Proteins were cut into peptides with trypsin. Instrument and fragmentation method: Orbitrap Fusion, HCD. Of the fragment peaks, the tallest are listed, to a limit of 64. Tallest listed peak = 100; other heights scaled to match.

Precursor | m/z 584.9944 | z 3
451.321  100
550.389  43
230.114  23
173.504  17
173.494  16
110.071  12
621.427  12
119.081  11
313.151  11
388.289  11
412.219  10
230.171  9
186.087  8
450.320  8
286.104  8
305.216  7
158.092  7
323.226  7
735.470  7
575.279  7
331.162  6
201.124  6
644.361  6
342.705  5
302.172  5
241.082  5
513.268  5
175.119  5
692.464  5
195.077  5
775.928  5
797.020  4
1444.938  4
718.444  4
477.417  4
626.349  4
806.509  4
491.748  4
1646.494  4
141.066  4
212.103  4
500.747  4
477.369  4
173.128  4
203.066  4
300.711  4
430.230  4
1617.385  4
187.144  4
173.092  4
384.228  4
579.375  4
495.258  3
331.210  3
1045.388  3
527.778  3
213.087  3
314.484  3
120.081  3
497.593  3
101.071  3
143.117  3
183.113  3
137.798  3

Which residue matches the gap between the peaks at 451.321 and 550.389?
Observed 99.068, residue mass 99.068, matched to valine (V).

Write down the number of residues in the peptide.
14 residues long.

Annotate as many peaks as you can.
451.321 y1 +K(tmtpro)
550.389 y2 +V
621.427 y3 +A
735.470 y4 +N
806.509 y5 +A
230.114 b2 +TQ
331.162 b3 +T
430.230 b4 +V
644.361 b6 +TI
718.444 y4-NH3
212.103 b2-H2O
213.087 b2-NH3
313.151 b3-H2O
412.219 b4-H2O
513.268 b5-H2O
626.349 b6-H2O
158.092 int. AN-CO
173.092 int. TA
173.128 int. TV-CO
183.113 int. TV-H2O
186.087 int. AN
201.124 int. TV
203.066 int. SD
302.172 int. TVT
101.071 imm. Q
305.216 intact tag

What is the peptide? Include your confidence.
TQTVTISDTANAVK(tmtpro) (prob. 99%)

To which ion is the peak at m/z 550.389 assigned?
The annotation at m/z 550.389 is y2, which stands for the last 2 residues (VK), charge 1+.